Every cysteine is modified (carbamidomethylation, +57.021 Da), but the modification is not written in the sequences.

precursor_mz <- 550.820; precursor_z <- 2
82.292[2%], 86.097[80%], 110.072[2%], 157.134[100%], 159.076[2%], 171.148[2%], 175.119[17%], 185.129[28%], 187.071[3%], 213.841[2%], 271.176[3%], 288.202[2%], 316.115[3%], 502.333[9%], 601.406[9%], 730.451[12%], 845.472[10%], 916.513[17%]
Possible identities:
1. AIADEVTIIR, 99%
Modified residues: none | Monoisotopic mass: 1099.6237 Da | Matched intensity: 97% | Cleavages seen: 7 of 9 | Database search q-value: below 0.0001 | Neutral mass: 1099.625 Da | Residues the ladder does not order: A1-I2, T7-I8
Ions assigned:
ion	m/z
L/I immonium	86.097
a2	157.134
internal-AD-CO	159.076
y1	175.119
b2	185.129
internal-AD	187.071
y2-NH3	271.176
y2	288.202
internal-ADE	316.115
y4	502.333
y5	601.406
y6	730.451
y7	845.472
y8	916.513

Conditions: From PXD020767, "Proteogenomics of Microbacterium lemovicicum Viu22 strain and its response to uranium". The sample was obtained from Microbacterium sp. LEw-1055. Recorded for this sample: strain: Viu22. Proteins were subjected to digestion with trypsin. These spectra were measured on Q Exactive HF.